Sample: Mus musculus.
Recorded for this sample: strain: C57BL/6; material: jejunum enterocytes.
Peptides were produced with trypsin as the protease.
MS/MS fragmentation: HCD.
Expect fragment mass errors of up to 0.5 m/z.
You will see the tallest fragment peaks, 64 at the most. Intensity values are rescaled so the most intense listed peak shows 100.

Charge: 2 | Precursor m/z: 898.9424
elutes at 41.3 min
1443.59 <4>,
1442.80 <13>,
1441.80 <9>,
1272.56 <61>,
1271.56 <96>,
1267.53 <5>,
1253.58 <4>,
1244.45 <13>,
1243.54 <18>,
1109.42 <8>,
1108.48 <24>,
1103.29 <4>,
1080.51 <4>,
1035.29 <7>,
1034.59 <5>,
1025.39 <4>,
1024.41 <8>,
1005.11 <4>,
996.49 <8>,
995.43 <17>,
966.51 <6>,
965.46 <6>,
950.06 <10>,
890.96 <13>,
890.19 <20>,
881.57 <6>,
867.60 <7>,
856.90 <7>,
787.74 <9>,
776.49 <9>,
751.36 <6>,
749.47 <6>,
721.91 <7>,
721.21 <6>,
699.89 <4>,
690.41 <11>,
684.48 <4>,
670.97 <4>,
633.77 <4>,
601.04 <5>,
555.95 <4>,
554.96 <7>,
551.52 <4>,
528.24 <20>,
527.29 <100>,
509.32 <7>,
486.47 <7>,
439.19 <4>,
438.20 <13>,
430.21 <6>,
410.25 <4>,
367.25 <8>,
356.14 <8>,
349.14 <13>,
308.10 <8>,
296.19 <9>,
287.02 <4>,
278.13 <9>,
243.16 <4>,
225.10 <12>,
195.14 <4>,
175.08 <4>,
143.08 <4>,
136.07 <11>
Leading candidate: HSMPYTDAVLHEIQR (prob. 90%)
Chemical formula: C78H121N23O24S | Precursor mass error: +1.5 ppm | Explained intensity: 26% | Bonds covered: 5 of 14 | Measured neutral mass: 1795.870 Da
Fragment assignments: 136.07 (imm. Y); 175.08 (y1); 225.10 (b2); 356.14 (b3); 527.29 (y4-H2O); 528.24 (y4-H2O isotope); 890.19 (parent-H2O++); 965.46 (y8); 1080.51 (y9); 1441.80 (y12)